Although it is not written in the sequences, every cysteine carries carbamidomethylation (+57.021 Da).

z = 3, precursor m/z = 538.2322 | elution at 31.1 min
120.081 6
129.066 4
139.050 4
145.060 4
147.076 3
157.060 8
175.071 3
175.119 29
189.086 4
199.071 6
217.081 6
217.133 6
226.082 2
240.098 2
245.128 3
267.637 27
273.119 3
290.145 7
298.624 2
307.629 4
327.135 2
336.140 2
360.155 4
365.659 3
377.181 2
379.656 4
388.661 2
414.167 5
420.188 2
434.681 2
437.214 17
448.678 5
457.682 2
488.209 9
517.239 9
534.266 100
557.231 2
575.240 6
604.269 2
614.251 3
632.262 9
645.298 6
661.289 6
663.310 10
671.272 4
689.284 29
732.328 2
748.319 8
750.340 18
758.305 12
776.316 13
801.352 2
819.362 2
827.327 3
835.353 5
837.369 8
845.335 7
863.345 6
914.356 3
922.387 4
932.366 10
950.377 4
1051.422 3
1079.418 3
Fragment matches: 120.08 is F immonium; 145.06 is int SG; 147.08 is int SS-CO; 157.06 is int SS-H2O; 175.07 is int SS; 175.12 is y1; 189.09 is int SE-CO; 199.07 is int SE-H2O; 217.08 is int SE; 217.13 is int PF-CO; 245.13 is int PF; 267.64 is y4++; 273.12 is y2-NH3; 290.15 is y2; 307.63 is b6-H2O++; 336.14 is b7-H2O++; 360.16 is int PFD; 379.66 is b8-H2O++; 388.66 is b8++; 420.19 is y3-NH3; 437.21 is y3; 488.21 is b4; 517.24 is y4-NH3; 534.27 is y4; 557.23 is b5-H2O; 575.24 is b5; 604.27 is a6; 614.25 is b6-H2O; 632.26 is b6; 645.30 is y5-H2O; 661.29 is a7; 663.31 is y5; 671.27 is b7-H2O; 689.28 is b7; 732.33 is y6-H2O; 748.32 is a8; 750.34 is y6; 758.31 is b8-H2O; 776.32 is b8; 819.36 is y7-H2O; 835.35 is a9; 837.37 is y7; 845.34 is b9-H2O; 863.35 is b9; 922.39 is a10; 932.37 is b10-H2O; 950.38 is b10; 1051.42 is a11; 1079.42 is b11
Rank 1: ERSDSGGSSSEPFDR [very strong]
Molecular formula: C63H97N21O29
Calculated mass: 1611.6761 Da
Precursor error: -0.8 ppm
Intensity explained: 92%
Backbone bonds with an ion: 11 of 14
Precursor neutral mass: 1611.675 Da
Stretches of unproven order: E1-D4

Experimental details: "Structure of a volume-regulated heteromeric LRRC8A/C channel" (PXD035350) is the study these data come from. Species in the dataset: Homo sapiens and Mus musculus. Affinity-purified LRRC8A/C volume-regulated anion channel complexes from HEK293 cells (endogenous or overexpressed) were analysed by targeted mass spectrometry. Heavy-labelled reference peptides were used to determine the absolute ratio of LRRC8A to LRRC8C subunits. The peptides come from proteins digested with trypsin. For these measurements the instrument was Orbitrap Exploris 480.